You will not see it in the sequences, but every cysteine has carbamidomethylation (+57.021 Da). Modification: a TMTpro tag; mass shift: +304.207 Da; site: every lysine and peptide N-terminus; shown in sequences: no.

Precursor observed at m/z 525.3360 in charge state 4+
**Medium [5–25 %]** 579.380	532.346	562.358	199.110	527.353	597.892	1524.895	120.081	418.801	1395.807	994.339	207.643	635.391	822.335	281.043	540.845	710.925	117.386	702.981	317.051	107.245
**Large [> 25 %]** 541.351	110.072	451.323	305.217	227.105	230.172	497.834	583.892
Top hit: KVSASIPEVQK
Match confidence: 0.99
Other candidates: nothing close
Mods: only the fixed ones | Theoretical neutral mass: 2097.2979 Da | Mass error: +8.1 ppm | Explained intensity: 43% | Cleavages seen: 6 of 10 | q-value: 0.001 | Taxon: Mus musculus | Neutral mass: 2097.315 Da | Stretches of unproven order: K1-V2, S3-A4, P7-V9
Identified fragments: 305.217 whole tag, 418.801 b2++, 451.323 y1+, 497.834 b4++, 532.346 b5-H2O++, 541.351 b5++, 562.358 y2-NH3+, 579.380 y2+, 597.892 b6++

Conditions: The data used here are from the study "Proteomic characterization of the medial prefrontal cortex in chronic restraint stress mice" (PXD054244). The analysed material came from Mus musculus. Sample details: material: medial prefrontal cortex. Enzymatic digestion was performed using trypsin. Spectra were acquired on Orbitrap Fusion Lumos.